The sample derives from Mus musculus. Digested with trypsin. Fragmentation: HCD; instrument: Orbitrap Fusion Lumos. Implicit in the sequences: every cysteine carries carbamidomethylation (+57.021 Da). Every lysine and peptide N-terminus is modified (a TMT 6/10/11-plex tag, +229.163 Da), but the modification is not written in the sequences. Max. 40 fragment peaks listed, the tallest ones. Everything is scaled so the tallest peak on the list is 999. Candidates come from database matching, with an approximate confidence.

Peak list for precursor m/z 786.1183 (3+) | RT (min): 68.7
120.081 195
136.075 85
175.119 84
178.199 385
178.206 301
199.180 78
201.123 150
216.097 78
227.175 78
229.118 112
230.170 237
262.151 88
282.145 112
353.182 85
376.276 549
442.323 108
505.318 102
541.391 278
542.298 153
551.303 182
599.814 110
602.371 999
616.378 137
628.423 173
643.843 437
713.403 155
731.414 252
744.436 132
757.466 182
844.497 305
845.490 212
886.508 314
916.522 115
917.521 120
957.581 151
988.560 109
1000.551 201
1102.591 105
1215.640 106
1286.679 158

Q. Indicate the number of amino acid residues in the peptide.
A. 17 residues in total.

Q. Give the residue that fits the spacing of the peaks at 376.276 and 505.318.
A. The interval measures 129.042 and matches glutamate (E), residue mass 129.043.

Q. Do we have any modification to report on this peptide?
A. None.

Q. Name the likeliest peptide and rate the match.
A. VLVSEENTNAIIIEPEK
ID confidence: 0.99

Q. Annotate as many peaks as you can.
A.
m/z 199.180: int. II-CO
m/z 216.097: int. NT
m/z 227.175: int. II
m/z 230.170: whole tag
m/z 376.276: y1
m/z 442.323: b2
m/z 505.318: y2
m/z 541.391: b3
m/z 602.371: y3
m/z 628.423: b4
m/z 713.403: y4-H2O
m/z 731.414: y4
m/z 757.466: b5
m/z 844.497: y5
m/z 886.508: b6
m/z 957.581: y6
m/z 1000.551: b7
m/z 1215.640: b9
m/z 1286.679: b10

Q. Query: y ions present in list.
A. y1, y2, y3, y4, y5 and y6.

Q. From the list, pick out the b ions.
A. b2, b3, b4, b5, b6, b7, b9 and b10.